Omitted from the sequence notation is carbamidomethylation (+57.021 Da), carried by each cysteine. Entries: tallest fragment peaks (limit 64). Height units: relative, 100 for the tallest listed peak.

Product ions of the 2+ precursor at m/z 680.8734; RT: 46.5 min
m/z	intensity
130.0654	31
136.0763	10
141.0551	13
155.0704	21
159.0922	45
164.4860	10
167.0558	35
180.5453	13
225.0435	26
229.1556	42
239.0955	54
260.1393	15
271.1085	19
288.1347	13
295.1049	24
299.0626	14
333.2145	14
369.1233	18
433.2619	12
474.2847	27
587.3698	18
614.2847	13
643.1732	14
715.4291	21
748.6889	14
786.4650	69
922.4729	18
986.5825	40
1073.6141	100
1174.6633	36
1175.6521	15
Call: WTSSIAQLLWR [very strong]
Modified residues: none; Theoretical neutral mass: 1359.7299 Da; Protein match: Rho guanine nucleotide exchange factor 40 (ARHGEF40, Q8TER5); Location: 1363-1373; Precursor neutral mass: 1359.732 Da; Stretches of unproven order: S4-I5, L9-R11
Explained peaks: 159.0922 [imm. W] | 260.1393 [a2] | 288.1347 [b2] | 474.2847 [y3] | 587.3698 [y4] | 715.4291 [y5] | 786.4650 [y6] | 986.5825 [y8] | 1073.6141 [y9] | 1174.6633 [y10]

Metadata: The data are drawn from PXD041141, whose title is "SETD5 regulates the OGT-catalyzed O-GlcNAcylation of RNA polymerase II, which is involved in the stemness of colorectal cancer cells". Taxon: Homo sapiens. Sample conditions: strain: HEK293T; material: cells, anti-FLAG immunoprecipitate (SETD5 gel band); genotype: Flag-SETD5 and OGT overexpression; treatment: Thiamet-G (OGA inhibitor); extract: anti-FLAG immunoprecipitation, in-gel tryptic digest. Digestion protease: trypsin. Acquisition: HCD on Orbitrap Fusion Lumos.